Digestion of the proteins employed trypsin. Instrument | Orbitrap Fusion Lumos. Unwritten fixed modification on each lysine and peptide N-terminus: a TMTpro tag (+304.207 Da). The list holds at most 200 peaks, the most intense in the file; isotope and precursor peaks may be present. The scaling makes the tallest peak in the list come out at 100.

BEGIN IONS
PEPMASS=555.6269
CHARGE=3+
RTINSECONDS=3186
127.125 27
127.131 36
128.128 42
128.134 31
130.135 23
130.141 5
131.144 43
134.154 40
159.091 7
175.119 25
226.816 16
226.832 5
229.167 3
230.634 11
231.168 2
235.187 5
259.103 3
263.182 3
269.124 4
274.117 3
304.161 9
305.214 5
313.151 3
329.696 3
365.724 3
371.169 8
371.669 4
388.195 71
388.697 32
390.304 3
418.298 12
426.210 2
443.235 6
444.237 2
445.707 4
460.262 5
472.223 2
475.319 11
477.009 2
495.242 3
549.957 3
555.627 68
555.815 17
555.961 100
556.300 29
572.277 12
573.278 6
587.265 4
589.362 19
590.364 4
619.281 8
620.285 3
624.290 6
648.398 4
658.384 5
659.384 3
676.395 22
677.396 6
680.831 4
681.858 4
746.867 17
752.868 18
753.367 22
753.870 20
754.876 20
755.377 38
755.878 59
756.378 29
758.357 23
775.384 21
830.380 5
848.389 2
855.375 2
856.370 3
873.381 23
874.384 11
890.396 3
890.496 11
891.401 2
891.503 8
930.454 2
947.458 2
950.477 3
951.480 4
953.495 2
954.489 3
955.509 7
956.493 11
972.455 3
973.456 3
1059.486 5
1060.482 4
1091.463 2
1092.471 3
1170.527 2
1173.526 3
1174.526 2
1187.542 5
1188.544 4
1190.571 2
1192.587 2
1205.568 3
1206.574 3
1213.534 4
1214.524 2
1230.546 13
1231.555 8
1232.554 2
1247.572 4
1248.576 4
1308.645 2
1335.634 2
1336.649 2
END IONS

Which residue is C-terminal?
It is arginine (R).

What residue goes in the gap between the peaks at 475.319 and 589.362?
With a residue mass of 114.043, asparagine (N) matches the gap of 114.043.

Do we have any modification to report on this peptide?
No.

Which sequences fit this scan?
LGNSVDWERER
Estimated probability: 0.99
Close rivals: -

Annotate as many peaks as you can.
parent^3+ isotope (555.961) | y5^2+ (388.195) | parent^3+ (555.627) | reporter (131.144) | reporter (128.128) | reporter (134.154) | reporter (127.131) | y5^2+ isotope (388.697) | reporter (128.134) | parent^3+ 2nd isotope (556.300) | reporter (127.125) | y1 (175.119) | y5-NH3 (758.357) | reporter (130.135) | y6-NH3 (873.381) | b4 (676.395) | y5 (775.384) | b3 (589.362) | y10-NH3 (1230.546) | b1 (418.298) | y4-NH3 (572.277) | b2 (475.319) | y3^2+ (230.634) | b6 (890.496) | y6-NH3 isotope (874.384) | y2 (304.161) | y10-NH3 isotope (1231.555) | b6 isotope (891.503) | Imm-W (159.091) | b4 isotope (677.396) | y4-NH3 isotope (573.278) | y3-NH3 (443.235) | y10^2+ (624.290) | y3 (460.262) | reporter (130.141) | b4-H2O (658.384) | y8-NH3 (1059.486) | whole tag (305.214) | y9-NH3^2+ (587.265) | y6^2+ (445.707) | b3 isotope (590.364) | a4 (648.398) | y8-NH3 isotope (1060.482) | y10 (1247.572) | y10 isotope (1248.576) | a1 (390.304) | y7-NH3 (972.455) | b4-H2O isotope (659.384) | y7^2+ (495.242) | internal-GNS (259.103) | y7-NH3 isotope (973.456) | y9-NH3 (1173.526) | y10-NH3 2nd isotope (1232.554) | y3-NH3 isotope (444.237) | y9-NH3 isotope (1174.526)

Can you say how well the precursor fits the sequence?
Using the theoretical m/z of 555.6274, one obtains an error of -0.8 ppm.